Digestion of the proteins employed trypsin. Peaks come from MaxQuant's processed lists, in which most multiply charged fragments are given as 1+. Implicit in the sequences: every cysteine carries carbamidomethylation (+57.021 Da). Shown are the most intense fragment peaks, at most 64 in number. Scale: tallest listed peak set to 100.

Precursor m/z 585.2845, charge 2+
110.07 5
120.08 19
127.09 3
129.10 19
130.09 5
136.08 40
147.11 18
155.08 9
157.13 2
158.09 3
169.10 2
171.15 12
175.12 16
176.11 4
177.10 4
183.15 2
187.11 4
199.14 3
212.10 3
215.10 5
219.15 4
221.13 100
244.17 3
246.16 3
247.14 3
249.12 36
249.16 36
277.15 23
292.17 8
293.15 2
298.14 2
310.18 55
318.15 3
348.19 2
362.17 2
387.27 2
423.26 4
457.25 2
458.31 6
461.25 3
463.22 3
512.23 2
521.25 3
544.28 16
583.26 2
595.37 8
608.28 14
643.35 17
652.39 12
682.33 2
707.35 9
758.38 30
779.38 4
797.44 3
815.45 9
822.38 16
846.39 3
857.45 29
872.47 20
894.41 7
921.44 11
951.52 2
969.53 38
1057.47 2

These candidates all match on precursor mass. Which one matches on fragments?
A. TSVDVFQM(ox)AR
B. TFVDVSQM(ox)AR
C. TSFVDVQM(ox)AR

The answer is B.

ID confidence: 0.99
Fragment assignments: 120.08 [imm(F)], 158.09 [y1-NH3+], 175.12 [y1+], 221.13 [a2+], 246.16 [y2+], 249.12 [b2+], 348.19 [b3+], 362.17 [FVD internal], 457.25 [y4-CH4SO+], 463.22 [b4+], 521.25 [y4+], 544.28 [y5-CH4SO+], 608.28 [y5+], 643.35 [y6-CH4SO+], 707.35 [y6+], 758.38 [y7-CH4SO+], 822.38 [y7+], 857.45 [y8-CH4SO+], 921.44 [y8+]